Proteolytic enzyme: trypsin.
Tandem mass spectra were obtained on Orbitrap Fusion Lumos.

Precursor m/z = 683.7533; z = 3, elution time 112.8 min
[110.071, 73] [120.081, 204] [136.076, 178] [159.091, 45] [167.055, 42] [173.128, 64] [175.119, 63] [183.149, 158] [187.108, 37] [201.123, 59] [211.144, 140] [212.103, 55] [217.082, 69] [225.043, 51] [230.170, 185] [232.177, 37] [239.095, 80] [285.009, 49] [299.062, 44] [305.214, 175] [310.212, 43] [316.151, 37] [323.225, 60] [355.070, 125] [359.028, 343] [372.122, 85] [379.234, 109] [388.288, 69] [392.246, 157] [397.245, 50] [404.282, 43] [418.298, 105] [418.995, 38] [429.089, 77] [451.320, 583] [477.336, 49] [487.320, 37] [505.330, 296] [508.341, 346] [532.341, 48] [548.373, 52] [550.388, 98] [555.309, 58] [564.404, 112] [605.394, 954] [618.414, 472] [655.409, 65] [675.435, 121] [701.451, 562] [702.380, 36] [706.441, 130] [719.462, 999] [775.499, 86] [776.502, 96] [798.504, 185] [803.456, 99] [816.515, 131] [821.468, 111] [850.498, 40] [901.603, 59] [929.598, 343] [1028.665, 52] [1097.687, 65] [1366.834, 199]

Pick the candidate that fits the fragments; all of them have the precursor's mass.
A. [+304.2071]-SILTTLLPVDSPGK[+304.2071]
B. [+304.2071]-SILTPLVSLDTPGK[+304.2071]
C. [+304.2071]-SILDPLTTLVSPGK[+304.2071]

B, peptide [+304.2071]-SILTPLVSLDTPGK[+304.2071]. A count of matched b and y ions gives 7 for A, 12 for B and 6 for C.

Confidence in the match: almost certain, 99%
Peak annotations: internal SL-28 at 173.13; internal PL-28 at 183.15; internal VS at 187.11; internal SL at 201.12; internal PL at 211.14; internal DT at 217.08; intact tag at 305.21; internal PLV at 310.21; internal SLD at 316.15; b1 at 392.25; internal PLVS at 397.25; y1 at 451.32; a2 at 477.34; b2-18 at 487.32; b2 at 505.33; y2 at 508.34; y3 at 605.39; b3 at 618.41; b4-18 at 701.45; y4 at 706.44; b4 at 719.46; b5-18 at 798.50; y5-18 at 803.46; b5 at 816.52; y5 at 821.47; a6 at 901.60; b6 at 929.60; b7 at 1028.67; b8-18 at 1097.69